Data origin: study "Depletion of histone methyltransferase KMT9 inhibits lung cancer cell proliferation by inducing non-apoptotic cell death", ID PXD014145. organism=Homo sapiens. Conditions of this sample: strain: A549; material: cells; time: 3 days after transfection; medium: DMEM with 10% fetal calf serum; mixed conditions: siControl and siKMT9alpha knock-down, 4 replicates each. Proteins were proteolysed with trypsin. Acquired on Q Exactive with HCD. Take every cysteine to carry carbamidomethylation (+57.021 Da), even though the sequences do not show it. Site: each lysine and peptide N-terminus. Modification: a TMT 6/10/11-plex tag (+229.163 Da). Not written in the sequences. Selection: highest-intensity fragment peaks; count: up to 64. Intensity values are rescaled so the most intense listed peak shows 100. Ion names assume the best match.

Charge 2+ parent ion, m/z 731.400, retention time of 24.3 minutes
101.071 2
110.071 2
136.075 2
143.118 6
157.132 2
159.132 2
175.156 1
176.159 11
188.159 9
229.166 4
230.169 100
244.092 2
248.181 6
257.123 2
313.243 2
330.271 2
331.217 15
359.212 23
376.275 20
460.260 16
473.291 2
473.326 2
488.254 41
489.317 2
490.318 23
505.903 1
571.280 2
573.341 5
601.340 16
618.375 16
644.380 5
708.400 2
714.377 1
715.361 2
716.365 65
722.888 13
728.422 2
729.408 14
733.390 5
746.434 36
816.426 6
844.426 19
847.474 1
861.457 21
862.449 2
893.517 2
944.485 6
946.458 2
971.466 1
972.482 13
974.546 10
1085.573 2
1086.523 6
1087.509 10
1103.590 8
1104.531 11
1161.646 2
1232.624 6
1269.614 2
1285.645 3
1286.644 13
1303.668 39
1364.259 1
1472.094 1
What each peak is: 376.275 y1, 490.318 y2, 618.375 y3, 746.434 y4, 861.457 y5, 974.546 y6, 1103.590 y7, 359.212 b1, 488.254 b2, 601.340 b3, 716.365 b4, 844.426 b5, 972.482 b6, 1086.523 b7, 473.291 y2-NH3, 728.422 y4-H2O, 729.408 y4-NH3, 1085.573 y7-H2O, 331.217 a1, 460.260 a2, 573.341 a3, 816.426 a5, 944.485 a6, 722.888 precursor-NH3++, 244.092 DQ internal, 257.123 QQ internal, 101.071 imm Q, 230.169 tag ion
Rank 1: EELDQQNK
How sure: 0.99
Elemental formula: C56[13C]8H106N14[15N]2O22 | Calculated mass: 1460.7877 Da | Explained intensity: 75% | Bonds covered: 7 of 7 | Protein: Golgin subfamily A member 4 (GOLGA4, Q13439) | Residues: 1486-1493 | Species: Homo sapiens | Measured neutral mass: 1460.785 Da | Order not fixed by the main ion series: none